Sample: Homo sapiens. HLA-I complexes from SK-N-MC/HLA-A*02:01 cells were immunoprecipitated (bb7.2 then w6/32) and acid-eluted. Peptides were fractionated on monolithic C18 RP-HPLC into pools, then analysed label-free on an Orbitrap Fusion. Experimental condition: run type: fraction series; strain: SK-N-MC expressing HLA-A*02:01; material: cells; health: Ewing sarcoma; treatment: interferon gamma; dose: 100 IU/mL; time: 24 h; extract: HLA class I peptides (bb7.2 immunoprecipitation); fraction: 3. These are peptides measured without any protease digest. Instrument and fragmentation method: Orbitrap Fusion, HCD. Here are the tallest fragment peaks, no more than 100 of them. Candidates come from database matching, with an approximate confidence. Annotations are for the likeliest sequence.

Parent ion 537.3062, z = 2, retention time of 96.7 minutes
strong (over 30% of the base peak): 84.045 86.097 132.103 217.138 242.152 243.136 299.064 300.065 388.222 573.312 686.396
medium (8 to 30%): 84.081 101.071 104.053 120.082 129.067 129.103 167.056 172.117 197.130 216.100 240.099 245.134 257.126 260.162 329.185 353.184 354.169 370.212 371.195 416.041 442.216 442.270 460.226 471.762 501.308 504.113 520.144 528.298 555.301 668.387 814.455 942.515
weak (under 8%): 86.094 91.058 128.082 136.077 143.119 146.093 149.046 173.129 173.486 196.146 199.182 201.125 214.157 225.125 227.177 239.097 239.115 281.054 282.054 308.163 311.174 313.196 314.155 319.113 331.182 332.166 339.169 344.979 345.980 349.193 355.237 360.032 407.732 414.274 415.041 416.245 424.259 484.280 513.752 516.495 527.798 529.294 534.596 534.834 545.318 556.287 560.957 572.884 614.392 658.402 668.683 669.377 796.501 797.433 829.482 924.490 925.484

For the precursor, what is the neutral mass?
1072.598 Da, from (m/z − 1.00728) × 2.

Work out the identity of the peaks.
m/z 132.103: y1+ +L
m/z 260.162: y2+ +Q
m/z 388.222: y3+ +Q
m/z 501.308: y4+ +I
m/z 614.392: y5+ +L
m/z 829.482: y7+ +SQ
m/z 245.134: b2+ +ML
m/z 332.166: b3+ +S
m/z 460.226: b4+ +Q
m/z 573.312: b5+ +L
m/z 686.396: b6+ +I
m/z 814.455: b7+ +Q
m/z 942.515: b8+ +Q
m/z 242.152: y2-H2O+
m/z 243.136: y2-NH3+
m/z 370.212: y3-H2O+
m/z 371.195: y3-NH3+
m/z 484.280: y4-NH3+
m/z 314.155: b3-H2O+
m/z 442.216: b4-H2O+
m/z 555.301: b5-H2O+
m/z 556.287: b5-NH3+
m/z 668.387: b6-H2O+
m/z 797.433: b7-NH3+
m/z 925.484: b8-NH3+
m/z 217.138: a2+
m/z 545.318: a5+
m/z 658.402: a6+
m/z 173.129: internal LS-CO
m/z 199.182: internal LI-CO
m/z 201.125: internal LS
m/z 216.100: internal SQ
m/z 227.177: internal LI
m/z 257.126: internal QQ
m/z 311.174: internal LSQ-H2O
m/z 329.185: internal LSQ
m/z 355.237: internal QLI
m/z 442.270: internal LSQL
m/z 84.045: immonium Q-NH3
m/z 86.097: immonium L/I
m/z 101.071: immonium Q
m/z 104.053: immonium M

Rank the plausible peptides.
MLSQLIQQL, probability 99%